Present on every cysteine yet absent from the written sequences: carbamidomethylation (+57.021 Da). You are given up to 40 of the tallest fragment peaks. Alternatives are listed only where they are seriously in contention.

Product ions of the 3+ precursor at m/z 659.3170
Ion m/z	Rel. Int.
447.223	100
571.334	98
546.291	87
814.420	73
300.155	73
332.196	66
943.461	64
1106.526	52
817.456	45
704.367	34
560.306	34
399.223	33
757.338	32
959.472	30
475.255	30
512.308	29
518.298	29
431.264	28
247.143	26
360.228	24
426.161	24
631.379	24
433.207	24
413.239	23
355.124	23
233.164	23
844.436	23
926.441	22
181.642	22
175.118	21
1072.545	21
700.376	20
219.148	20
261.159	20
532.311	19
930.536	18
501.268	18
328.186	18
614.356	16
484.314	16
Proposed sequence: EQDALEALYENEPWIR, high, 90%
Modifications: none
Molecular formula: C88H130N22O30
Precursor mass error: -1.6 ppm
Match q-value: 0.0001
Protein match: Probable alpha-1,6-mannosyltransferase MNN10 (MNN10, P50108)
Location: 303-318
Organism: Saccharomyces cerevisiae
Observed mass: 1974.929 Da
Order taken from the database: E1-A7, P13-I15
Fragment assignments: 175.118 = y(1); 571.334 = y(4); 700.376 = y(5); 814.420 = y(6); 943.461 = y(7); 1106.526 = y(8); 757.338 = b(7); 926.441 = y(7)-NH3; 355.124 = b(3)-H2O; 426.161 = b(4)-H2O; 300.155 = int(DAL)

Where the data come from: Sample: Saccharomyces cerevisiae. Conditions of this sample: strain: BY4741; material: isolated vacuoles; genotype: vps35 deletion; time: stationary phase. Digestion enzyme: trypsin. Note that the data were acquired on Orbitrap Eclipse with HCD fragmentation.